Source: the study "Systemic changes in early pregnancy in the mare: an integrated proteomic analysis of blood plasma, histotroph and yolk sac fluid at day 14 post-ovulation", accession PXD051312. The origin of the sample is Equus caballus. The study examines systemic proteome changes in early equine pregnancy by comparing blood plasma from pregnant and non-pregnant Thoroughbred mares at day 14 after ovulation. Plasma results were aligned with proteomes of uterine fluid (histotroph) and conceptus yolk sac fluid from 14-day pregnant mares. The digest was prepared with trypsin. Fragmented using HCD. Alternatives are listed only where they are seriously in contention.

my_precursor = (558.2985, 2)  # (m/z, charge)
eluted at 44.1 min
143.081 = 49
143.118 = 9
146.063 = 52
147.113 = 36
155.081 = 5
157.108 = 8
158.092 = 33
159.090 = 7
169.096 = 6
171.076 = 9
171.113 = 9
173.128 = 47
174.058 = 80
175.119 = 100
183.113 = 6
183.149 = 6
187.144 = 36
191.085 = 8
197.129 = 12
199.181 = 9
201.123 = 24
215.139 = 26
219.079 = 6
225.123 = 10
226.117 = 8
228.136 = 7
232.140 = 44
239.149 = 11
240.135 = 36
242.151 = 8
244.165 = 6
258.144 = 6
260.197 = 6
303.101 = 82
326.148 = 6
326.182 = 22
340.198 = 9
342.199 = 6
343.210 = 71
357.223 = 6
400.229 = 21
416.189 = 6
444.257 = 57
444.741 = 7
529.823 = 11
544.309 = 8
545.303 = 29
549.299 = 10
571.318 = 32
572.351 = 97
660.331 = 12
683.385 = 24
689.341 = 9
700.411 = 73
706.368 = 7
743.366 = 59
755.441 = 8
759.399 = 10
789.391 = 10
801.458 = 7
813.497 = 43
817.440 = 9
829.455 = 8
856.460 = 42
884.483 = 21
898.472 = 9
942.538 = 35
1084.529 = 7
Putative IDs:
- [Acetyl]-MELQKTPAR 0.99
Formula: C47H82N14O15S | Calculated monoisotopic mass: 1114.5805 Da | Error: +1.8 ppm | Backbone bonds with an ion: 7 of 8 | Protein match: 2'-5' oligoadenylate synthase (OAS1, A0A9L0SI36) | Protein's organism: Equus caballus | Observed mass: 1114.582 Da
Annotation: y1 at 175.119 | y5 at 572.351 | b2 at 303.101 | b1 at 174.058 | y6 at 700.411 | y3 at 343.210 | y4 at 444.257 | a1 at 146.063 | y7 at 813.497 | y8 at 942.538 | y1-NH3 at 158.092 | y6-NH3 at 683.385 | y3-NH3 at 326.182 | internal LQ at 242.151 | y1-H2O at 157.108 | y6-NH3²⁺ at 342.199 | b3 at 416.189 | internal PA at 169.096